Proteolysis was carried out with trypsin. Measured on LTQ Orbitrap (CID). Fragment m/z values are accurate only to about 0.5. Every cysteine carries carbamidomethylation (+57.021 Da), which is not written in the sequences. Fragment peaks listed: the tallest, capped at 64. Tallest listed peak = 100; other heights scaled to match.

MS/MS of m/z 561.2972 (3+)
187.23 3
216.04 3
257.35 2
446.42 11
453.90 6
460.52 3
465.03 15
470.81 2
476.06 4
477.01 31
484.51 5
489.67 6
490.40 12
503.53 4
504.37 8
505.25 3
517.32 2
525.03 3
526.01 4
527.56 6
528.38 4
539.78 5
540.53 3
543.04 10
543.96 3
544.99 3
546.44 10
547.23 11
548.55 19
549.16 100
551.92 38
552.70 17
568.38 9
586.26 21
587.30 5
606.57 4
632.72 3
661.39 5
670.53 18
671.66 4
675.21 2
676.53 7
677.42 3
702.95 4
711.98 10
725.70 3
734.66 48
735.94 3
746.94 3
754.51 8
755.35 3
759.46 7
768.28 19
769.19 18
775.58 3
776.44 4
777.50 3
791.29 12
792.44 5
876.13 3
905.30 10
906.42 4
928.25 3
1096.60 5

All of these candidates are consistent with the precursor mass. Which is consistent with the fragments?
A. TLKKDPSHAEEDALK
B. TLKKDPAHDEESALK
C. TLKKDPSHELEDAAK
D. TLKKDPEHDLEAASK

The answer is B, TLKKDPAHDEESALK. The b and y ion matches total 14 for A, 18 for B, 10 for C and 9 for D.

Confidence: 99%
Assigned peaks: {"y5": 547.23, "y7": 791.29, "y8^2+": 465.03, "y10": 1096.60, "y10^2+": 549.16, "y12^2+": 670.53, "y13^2+": 734.66, "b5": 586.26, "b7": 754.51, "b8^2+": 446.42, "b11^2+": 632.72, "b13^2+": 711.98, "b14^2+": 768.28, "b10^2+ or b5-H2O": 568.38, "b5 isotope": 587.30, "b7 isotope": 755.35, "y7 isotope": 792.44}